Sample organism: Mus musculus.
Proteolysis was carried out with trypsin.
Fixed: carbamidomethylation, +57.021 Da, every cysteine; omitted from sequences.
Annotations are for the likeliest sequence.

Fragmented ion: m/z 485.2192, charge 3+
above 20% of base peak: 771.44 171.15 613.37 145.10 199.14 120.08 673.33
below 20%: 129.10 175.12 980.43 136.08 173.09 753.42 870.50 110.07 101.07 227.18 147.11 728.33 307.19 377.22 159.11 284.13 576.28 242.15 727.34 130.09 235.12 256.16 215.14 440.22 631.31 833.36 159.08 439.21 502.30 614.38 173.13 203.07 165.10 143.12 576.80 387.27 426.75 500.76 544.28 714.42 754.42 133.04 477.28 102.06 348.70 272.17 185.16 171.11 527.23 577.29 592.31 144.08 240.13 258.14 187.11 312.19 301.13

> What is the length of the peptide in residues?
Residue count: 12.

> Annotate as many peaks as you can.
* 147.11 = y1
* 576.28 = y4
* 673.33 = y5
* 833.36 = y6
* 980.43 = y7
* 173.09 = b2
* 129.10 = y1-H2O
* 130.09 = y1-NH3
* 258.14 = y2-H2O
* 145.10 = a2
* 527.23 = int PHYE
* 102.06 = immonium E
* 110.07 = immonium H
* 120.08 = immonium F
* 133.04 = immonium C(cam)
* 136.08 = immonium Y

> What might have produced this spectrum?
TADSVFCPHYEK
ID confidence: almost certain, 99%
Probable second peptide in the scan: VVGTPEVLR, 2+, precursor 485.29. Ions: y1 175.12, b2 199.14, b3 256.16, y3 387.27, y5 613.37, y6 714.42, y7 771.44, y8 870.50